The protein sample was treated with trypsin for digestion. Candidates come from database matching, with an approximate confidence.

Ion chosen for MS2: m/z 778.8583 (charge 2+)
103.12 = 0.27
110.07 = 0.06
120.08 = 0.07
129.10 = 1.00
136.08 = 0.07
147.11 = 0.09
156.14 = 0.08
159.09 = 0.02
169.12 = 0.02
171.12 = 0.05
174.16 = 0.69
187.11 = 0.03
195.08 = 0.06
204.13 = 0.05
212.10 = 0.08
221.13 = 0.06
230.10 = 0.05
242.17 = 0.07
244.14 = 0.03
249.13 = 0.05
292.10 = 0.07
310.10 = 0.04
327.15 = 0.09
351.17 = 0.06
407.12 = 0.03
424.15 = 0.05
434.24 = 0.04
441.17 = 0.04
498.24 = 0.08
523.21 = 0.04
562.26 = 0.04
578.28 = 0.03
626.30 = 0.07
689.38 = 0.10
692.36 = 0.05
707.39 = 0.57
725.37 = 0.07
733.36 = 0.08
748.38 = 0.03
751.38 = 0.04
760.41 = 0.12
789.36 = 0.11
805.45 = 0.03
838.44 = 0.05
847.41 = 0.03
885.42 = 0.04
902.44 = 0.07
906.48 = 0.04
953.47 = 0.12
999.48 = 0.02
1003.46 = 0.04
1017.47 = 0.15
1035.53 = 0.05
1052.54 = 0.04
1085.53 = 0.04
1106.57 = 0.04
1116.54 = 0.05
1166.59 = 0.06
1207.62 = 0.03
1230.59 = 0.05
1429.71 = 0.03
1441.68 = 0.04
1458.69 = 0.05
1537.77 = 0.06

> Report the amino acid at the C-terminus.
K, that is, lysine.

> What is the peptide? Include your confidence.
NPDNVDLYQFM[Oxidation]GK
Chance of being right: 99%

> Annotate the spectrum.
m/z 120.08: imm. F
m/z 129.10: y1-H2O
m/z 136.08: imm. Y
m/z 187.11: y2-NH3
m/z 195.08: b2-NH3
m/z 204.13: y2
m/z 212.10: b2
m/z 310.10: b3-NH3
m/z 351.17: y3
m/z 424.15: b4-NH3
m/z 434.24: y4-CH4SO
m/z 441.17: b4
m/z 498.24: y4
m/z 523.21: b5-NH3
m/z 626.30: y5
m/z 725.37: y6-CH4SO
m/z 789.36: y6
m/z 838.44: y7-CH4SO
m/z 885.42: y7-NH3
m/z 902.44: y7
m/z 953.47: y8-CH4SO
m/z 1017.47: y8
m/z 1052.54: y9-CH4SO
m/z 1116.54: y9
m/z 1166.59: y10-CH4SO
m/z 1230.59: y10

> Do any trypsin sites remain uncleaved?
Zero missed sites.

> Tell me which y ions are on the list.
y2, y3, y4, y5, y6, y7, y8, y9 and y10.